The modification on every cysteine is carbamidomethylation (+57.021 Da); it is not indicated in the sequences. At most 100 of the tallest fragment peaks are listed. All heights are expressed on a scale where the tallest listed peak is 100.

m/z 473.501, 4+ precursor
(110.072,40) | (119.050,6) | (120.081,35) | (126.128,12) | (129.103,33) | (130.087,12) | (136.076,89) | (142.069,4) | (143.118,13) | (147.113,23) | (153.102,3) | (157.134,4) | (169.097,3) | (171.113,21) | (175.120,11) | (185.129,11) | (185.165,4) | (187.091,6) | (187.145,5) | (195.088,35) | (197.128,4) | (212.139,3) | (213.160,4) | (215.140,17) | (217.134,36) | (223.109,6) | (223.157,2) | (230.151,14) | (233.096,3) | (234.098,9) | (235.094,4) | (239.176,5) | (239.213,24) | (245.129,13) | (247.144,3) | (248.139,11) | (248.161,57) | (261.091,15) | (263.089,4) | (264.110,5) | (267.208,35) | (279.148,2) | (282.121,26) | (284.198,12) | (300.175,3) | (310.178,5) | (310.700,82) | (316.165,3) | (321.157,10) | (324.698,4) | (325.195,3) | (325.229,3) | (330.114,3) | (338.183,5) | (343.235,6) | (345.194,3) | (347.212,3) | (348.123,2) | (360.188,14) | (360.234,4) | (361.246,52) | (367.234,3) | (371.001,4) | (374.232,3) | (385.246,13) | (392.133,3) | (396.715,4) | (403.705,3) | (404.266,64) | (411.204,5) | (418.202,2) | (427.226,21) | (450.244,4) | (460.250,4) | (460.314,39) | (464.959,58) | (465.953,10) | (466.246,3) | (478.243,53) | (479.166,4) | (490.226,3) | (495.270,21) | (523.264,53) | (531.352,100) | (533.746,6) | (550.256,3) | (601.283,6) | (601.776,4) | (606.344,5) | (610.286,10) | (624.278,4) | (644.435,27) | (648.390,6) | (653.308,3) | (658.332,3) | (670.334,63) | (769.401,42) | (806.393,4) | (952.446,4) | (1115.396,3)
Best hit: HGSPVKMMESYIAVLTK (prob. 0.99)
Modifications: none
Intensity explained: 44%
Identified fragments: 110.072 = imm(H); 129.103 = y1-H2O+; 130.087 = y1-NH3+; 136.076 = imm(Y); 147.113 = y1+; 195.088 = b2+; 230.151 = y2-H2O+; 248.161 = y2+; 264.110 = b3-H2O+; 282.121 = b3+; 284.198 = internal-IAV; 330.114 = internal-MES-H2O; 343.235 = y3-H2O+; 348.123 = internal-MES; 360.188 = b7-H2O++; 361.246 = y3+; 385.246 = internal-AVLT; 392.133 = internal-MME; 450.244 = a5+; 460.314 = y4+; 478.243 = b5+; 479.166 = internal-MMES; 490.226 = b9-H2O++; 531.352 = y5+; 533.746 = b10-H2O++; 606.344 = b6+; 624.278 = b11++; 644.435 = y6+

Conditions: The specimen is from Homo sapiens. The protease here was trypsin. For these spectra the fragmentation method was HCD.